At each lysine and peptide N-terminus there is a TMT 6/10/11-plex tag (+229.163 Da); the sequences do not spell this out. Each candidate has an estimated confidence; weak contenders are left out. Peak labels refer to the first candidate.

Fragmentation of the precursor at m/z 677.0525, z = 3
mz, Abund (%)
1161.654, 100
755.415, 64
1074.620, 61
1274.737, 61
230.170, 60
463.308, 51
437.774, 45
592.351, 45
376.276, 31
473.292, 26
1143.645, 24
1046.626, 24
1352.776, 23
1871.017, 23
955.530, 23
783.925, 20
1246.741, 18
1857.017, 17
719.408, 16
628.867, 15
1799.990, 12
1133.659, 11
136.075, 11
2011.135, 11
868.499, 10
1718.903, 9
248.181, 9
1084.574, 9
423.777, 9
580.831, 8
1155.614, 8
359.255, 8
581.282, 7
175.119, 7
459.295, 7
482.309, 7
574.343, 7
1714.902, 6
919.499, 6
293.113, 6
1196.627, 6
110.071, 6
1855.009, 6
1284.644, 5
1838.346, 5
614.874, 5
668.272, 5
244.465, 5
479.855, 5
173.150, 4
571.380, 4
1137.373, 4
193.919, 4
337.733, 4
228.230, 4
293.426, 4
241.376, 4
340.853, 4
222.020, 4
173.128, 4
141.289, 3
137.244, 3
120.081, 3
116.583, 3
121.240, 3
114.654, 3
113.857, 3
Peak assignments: 376.276 [y(1)], 463.308 [y(2)], 592.351 [y(3)], 755.415 [y(4)], 868.499 [y(5)], 955.530 [y(6)], 1084.574 [y(7)], 1155.614 [y(8)], 1284.644 [y(9)], 337.733 [b(2)^2], 437.774 [b(4)^2], 473.292 [b(5)^2], 1074.620 [b(6)], 1161.654 [b(7)], 1274.737 [b(8)], 719.408 [b(9)^2], 783.925 [b(10)^2], 574.343 [y(3)-H2O], 1143.645 [b(7)-H2O], 628.867 [b(8)-H2O^2], 1046.626 [a(6)], 1133.659 [a(7)], 1246.741 [a(8)], 293.113 [int(YQ[Deamidated])], 136.075 [immonium Y], 230.170 [whole tag]
Peptide: SKAEAESLYQ[Deamidated]SK
How sure: very high, 99%
Other possibilities: none
Formula: C81[13C]12H152N17[15N]3O29
Error: +0.4 ppm
Intensity explained: 73%
Bond coverage: 10 of 11
Species: Homo sapiens
Observed mass: 2028.136 Da

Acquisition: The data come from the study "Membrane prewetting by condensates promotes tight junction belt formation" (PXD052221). In terms of species, the sample is from Canis lupus familiaris. The sample: strain: MDCK-II. Proteolysis: trypsin. These spectra were measured on Orbitrap Fusion Lumos.